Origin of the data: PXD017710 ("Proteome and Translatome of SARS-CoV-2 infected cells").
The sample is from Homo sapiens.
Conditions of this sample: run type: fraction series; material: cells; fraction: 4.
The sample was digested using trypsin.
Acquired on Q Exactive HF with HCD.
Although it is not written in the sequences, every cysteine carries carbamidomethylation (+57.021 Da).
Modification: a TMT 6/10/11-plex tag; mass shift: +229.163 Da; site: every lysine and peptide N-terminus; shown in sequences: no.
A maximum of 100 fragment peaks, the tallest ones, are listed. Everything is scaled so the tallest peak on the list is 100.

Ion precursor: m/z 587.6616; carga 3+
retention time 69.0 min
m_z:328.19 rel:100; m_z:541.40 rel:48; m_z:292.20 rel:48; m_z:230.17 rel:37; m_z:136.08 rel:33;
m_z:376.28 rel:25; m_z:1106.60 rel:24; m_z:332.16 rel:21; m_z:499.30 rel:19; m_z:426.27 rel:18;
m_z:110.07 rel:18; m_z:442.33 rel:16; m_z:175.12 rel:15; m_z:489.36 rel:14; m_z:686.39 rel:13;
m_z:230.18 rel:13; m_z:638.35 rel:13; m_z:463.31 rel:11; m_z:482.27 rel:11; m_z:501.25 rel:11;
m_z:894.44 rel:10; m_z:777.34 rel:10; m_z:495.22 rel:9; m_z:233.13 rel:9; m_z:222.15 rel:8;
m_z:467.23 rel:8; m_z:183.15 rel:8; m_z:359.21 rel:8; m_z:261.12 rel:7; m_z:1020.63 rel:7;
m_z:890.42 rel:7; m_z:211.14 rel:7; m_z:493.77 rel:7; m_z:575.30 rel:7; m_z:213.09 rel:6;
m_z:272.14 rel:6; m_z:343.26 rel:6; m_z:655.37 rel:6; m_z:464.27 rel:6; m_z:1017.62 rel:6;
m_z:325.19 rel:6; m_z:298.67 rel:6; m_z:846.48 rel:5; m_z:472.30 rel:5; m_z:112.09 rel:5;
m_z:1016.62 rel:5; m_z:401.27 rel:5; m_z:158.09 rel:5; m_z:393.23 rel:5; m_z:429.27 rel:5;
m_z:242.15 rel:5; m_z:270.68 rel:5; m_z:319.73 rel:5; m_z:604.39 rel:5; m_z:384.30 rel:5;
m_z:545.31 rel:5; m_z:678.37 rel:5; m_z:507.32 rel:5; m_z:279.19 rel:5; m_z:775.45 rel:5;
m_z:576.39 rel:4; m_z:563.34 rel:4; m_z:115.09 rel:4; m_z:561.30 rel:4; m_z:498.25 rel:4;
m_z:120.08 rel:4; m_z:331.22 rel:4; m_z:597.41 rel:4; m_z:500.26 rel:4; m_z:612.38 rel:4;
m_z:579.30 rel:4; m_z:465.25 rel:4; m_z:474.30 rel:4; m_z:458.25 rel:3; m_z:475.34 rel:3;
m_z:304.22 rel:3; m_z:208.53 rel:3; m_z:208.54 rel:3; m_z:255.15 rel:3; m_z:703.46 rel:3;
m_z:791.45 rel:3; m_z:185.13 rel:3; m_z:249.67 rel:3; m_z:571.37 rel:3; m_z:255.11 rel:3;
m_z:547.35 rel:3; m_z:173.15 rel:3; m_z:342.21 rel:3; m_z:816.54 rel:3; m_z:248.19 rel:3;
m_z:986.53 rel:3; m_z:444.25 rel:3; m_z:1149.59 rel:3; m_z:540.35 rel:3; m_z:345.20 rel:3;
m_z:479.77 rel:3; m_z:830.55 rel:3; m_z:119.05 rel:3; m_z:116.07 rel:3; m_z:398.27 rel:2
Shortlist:
1) GRPDPYAYIPLNR (0.99)
Modified residues: only the fixed ones
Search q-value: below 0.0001
From protein: RRP12-like protein (RRP12, Q5JTH9)
Taxon: Homo sapiens
Observed mass: 1759.963 Da
Order not shown by the fragments: G1-R2, P5-Y6, P10-N12
Identified fragments:
- 112.09: immonium R-NH3
- 136.08: immonium Y
- 158.09: y1-NH3
- 175.12: y1
- 222.15: b2++
- 230.17: tag ion
- 270.68: b3++
- 272.14: y2-NH3
- 325.19: int. PLN
- 328.19: b4++
- 332.16: int. PYA
- 426.27: b2-NH3
- 458.25: b6++
- 482.27: y4-NH3
- 493.77: b7++
- 495.22: int. PYAY
- 499.30: y4
- 540.35: b3
- 575.30: b8++
- 612.38: y5
- 638.35: b4-NH3
- 655.37: b4
- 775.45: y6
- 846.48: y7
- 986.53: b7
- 1106.60: y9
- 1149.59: b8
Probable co-eluting peptide: YADVIIPR [z=2] - b2 464.27, b3 579.30, y5 597.41, b4 678.37, b5 791.45